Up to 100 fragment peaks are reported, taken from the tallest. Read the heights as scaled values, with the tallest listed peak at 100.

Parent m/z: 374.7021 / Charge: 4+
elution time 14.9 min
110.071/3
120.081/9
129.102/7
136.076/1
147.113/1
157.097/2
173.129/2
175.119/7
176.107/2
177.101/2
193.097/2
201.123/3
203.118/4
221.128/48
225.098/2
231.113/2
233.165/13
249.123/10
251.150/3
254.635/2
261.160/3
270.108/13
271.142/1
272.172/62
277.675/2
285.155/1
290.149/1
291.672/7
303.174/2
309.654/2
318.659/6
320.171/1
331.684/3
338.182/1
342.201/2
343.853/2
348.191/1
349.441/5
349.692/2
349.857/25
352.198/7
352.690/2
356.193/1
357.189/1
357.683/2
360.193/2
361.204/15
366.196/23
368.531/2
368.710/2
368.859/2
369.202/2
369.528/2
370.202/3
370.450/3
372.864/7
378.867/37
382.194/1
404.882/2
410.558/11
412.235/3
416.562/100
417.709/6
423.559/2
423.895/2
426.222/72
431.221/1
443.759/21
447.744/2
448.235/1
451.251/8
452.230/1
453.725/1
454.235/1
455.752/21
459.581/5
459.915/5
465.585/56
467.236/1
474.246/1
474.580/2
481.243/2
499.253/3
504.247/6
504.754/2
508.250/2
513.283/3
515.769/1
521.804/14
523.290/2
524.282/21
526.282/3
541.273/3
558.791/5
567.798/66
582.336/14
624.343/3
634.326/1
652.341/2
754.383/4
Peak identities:
y(10)+++: 416.562
y(9)++: 567.798
y(11)+++: 465.585
a(2): 221.128
y(9)+++: 378.867
y(8)+++: 349.857
y(8)++: 524.282
y(7)++: 455.752
FI-CO internal: 233.165
b(2): 249.123
imm. F: 120.081
y(3)-NH3: 451.251
y(1): 175.119
y(9)-H2O++: 558.791
y(11)++++: 349.441
prec-H2O++++: 370.202
y(6)++: 412.235
imm. H: 110.071
FI internal: 261.160
y(10)++: 624.343
prec-NH3++++: 370.450
IS internal: 201.123
y(11)++++ iso1: 349.692
b(11)-H2O++: 652.341
IS-CO internal: 173.129
b(2)-H2O: 231.113
SH internal: 225.098
y(8)-NH3++: 515.769
ISH internal: 338.182
FIS internal: 348.191
ISH-H2O internal: 320.171
NLQ internal: 356.193
Putative peptide: TFISHSNLQRHR
Confidence: almost certain, 99%
Molecular formula: C64H102N24O18 | Calculated monoisotopic mass: 1494.7804 Da | Error: -0.7 ppm | Order taken from the database: N7-H11

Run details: Conditions of this sample: run type: standard. Note that fragmentation was by HCD. Source: synthetic peptides.